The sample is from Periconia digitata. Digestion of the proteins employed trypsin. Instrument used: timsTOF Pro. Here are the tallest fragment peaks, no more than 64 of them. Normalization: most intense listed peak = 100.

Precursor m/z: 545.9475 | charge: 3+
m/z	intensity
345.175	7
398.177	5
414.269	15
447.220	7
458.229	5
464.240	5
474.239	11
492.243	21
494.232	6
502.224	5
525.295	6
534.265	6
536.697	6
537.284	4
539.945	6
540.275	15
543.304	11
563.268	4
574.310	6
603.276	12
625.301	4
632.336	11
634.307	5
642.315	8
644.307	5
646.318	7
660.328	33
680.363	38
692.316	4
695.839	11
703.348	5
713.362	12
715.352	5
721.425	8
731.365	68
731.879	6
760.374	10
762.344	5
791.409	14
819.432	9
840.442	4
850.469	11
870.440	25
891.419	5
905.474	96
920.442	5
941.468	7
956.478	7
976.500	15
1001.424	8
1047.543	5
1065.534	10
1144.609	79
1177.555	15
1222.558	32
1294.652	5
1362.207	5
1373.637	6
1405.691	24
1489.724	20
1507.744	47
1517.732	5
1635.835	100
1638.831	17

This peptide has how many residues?
Length: 15 residues.

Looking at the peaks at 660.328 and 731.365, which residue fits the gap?
Peak-to-peak difference 71.037; matches alanine (A), residue mass 71.037.

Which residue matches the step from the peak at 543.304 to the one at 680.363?
gap=137.059; residue=histidine (H); residue mass=137.059

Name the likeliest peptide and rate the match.
KTDFPAAPQHEPAVK
P(correct): 0.99

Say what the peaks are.
345.175 [b3], 414.269 [y4], 474.239 [b4-H2O], 492.243 [b4], 525.295 [y5-H2O], 539.945 [parent-H2O^3], 540.275 [parent-NH3^3], 543.304 [y5], 603.276 [b11-NH3^2], 632.336 [a6], 642.315 [b6-H2O], 660.328 [b6], 680.363 [y6], 695.839 [b13^2], 713.362 [b7-H2O], 731.365 [b7], 791.409 [y7-NH3], 905.474 [y8], 956.478 [b9], 976.500 [y9], 1047.543 [y10], 1144.609 [y11], 1222.558 [b11], 1373.637 [b13-NH3], 1489.724 [b14], 1507.744 [y14], 1635.835 [parent]

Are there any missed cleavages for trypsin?
1 altogether: after K1.

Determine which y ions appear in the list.
y4, y5, y6, y8, y9, y10, y11 and y14.

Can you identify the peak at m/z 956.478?
The identity of the m/z 956.478 peak is b9: the first 9 residues (KTDFPAAPQ), charge 1+.